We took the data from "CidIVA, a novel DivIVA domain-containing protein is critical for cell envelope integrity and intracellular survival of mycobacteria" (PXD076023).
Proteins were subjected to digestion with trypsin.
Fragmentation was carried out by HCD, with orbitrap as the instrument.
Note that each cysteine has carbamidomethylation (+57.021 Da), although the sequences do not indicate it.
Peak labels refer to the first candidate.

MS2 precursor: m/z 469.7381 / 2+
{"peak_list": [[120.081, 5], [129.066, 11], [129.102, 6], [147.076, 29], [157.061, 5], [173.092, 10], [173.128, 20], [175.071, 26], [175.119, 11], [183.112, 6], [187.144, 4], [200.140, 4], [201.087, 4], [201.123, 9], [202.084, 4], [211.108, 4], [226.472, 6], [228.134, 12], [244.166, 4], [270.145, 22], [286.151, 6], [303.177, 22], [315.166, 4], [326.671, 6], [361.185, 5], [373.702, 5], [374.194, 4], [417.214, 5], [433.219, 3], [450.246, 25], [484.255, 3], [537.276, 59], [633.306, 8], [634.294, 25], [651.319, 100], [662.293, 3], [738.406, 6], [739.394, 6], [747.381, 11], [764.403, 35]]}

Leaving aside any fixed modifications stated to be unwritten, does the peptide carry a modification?
No reportable modification.

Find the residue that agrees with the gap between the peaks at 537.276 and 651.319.
The gap is 114.043, which matches asparagine (N), residue mass 114.043.

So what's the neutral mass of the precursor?
First m/z − 1.00728, then × 2: 937.462 Da.

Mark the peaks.
- 175.119: y1 +R
- 303.177: y3 +GA
- 450.246: y4 +F
- 537.276: y5 +S
- 651.319: y6 +N
- 764.403: y7 +L
- 175.071: b2 +SS
- 286.151: y3-NH3
- 433.219: y4-NH3
- 633.306: y6-H2O
- 634.294: y6-NH3
- 747.381: y7-NH3
- 373.702: y7-H2O^2
- 374.194: y7-NH3^2
- 417.214: y8-H2O^2
- 157.061: b2-H2O
- 270.145: b3-H2O
- 147.076: a2
- 129.066: int GA
- 173.128: int SL-CO
- 183.112: int SL-H2O
- 200.140: int LN-CO
- 201.123: int SL
- 202.084: int NS
- 228.134: int LN
- 315.166: int SLN
- 120.081: F immonium

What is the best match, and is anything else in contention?
- SSLNSFGAR 99%